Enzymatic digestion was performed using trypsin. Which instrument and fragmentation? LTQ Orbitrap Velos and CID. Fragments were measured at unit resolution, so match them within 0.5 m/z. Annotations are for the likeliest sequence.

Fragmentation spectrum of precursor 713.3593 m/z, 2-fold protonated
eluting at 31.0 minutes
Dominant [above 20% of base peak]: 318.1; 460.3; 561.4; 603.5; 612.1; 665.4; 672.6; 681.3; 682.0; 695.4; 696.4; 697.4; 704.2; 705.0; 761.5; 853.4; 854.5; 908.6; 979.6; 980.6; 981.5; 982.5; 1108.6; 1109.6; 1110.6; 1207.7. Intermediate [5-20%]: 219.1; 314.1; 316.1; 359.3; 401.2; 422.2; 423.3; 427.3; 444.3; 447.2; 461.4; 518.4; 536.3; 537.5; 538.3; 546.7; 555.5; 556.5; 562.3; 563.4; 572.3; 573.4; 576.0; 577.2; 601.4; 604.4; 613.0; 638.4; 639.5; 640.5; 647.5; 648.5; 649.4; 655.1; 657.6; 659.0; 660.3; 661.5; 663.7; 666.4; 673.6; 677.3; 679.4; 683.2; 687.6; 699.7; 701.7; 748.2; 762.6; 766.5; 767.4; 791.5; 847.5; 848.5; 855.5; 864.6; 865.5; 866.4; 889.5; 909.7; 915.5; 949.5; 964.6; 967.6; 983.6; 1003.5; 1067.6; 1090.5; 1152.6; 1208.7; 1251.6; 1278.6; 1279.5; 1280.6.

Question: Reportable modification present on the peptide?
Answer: Yes. What should be reported: oxidation on M1 and oxidation on M6.

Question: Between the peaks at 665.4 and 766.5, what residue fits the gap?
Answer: The step is 101.1; threonine (T) has residue mass 101.0 and matches it.

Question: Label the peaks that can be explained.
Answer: 359.3 = y3 +AIR; 460.3 = y4 +T; 561.4 = y5 +T; 660.3 = y6 +V; 761.5 = y7 +T; 908.6 = y8 +M[Oxidation]; 979.6 = y9 +A; 1108.6 = y10 +E; 1207.7 = y11 +V; 1278.6 = y12 +A; 219.1 = b2 +M[Oxidation]A; 318.1 = b3 +V; 447.2 = b4 +E; 518.4 = b5 +A; 665.4 = b6 +M[Oxidation]; 766.5 = b7 +T; 865.5 = b8 +V; 1067.6 = b10 +TT; 1251.6 = b12 +AI; 1090.5 = y10-H2O; 847.5 = b8-H2O; 949.5 = b9-NH3; 704.2 = precursor-H2O++; 461.4 = y4 isotope; 562.3 = y5 isotope; 666.4 = b6 isotope; 762.6 = y7 isotope; 767.4 = b7 isotope; 848.5 = b8-H2O isotope; 866.4 = b8 isotope; 909.7 = y8 isotope; 980.6 = y9 isotope; 1109.6 = y10 isotope; 1208.7 = y11 isotope; 1279.5 = y12 isotope

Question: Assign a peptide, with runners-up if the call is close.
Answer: M[Oxidation]AVEAM[Oxidation]TVTTAIR
Probability correct: 99%

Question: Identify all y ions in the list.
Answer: y3, y4, y5, y6, y7, y8, y9, y10, y11 and y12.